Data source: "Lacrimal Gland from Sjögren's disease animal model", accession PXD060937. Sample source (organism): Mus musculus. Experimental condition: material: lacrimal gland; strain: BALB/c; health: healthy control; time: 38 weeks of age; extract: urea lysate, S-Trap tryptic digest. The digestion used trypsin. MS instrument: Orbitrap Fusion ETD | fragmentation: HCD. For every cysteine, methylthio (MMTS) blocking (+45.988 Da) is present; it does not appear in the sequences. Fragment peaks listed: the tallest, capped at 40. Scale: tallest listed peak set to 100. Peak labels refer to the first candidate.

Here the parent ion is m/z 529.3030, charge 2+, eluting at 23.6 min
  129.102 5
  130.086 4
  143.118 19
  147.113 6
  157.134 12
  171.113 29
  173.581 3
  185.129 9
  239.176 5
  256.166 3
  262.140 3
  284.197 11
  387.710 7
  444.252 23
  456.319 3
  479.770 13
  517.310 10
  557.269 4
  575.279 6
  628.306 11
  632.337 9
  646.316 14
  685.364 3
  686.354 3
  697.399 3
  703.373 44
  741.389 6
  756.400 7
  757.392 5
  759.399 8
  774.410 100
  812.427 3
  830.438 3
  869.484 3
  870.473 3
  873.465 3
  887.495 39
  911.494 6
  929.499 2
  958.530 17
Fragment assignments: 147.11 [y1 +K], 262.14 [y2 +D], 517.31 [y4 +RV], 632.34 [y5 +D], 703.37 [y6 +A], 774.41 [y7 +A], 387.71 [y7^2+], 887.50 [y8 +I], 444.25 [y8^2+], 958.53 [y9 +A], 479.77 [y9^2+], 171.11 [b2 +VA], 284.20 [b3 +I], 697.40 [b7], 911.49 [b9 +VD], 129.10 [y1-H2O], 130.09 [y1-NH3], 685.36 [y6-H2O], 686.35 [y6-NH3], 756.40 [y7-H2O], 869.48 [y8-H2O], 870.47 [y8-NH3], 143.12 [a2], 157.13 [int. AI-CO], 185.13 [int. AI], 256.17 [int. AIA]
Peptide candidates:
1) VAIAADRVDK (confidence 99%)
Modified residues: none; Theoretical neutral mass: 1056.5928 Da; Error: -1.2 ppm; Matched intensity: 84%; Termini: one end was not made by the enzyme; Residues the ladder does not order: none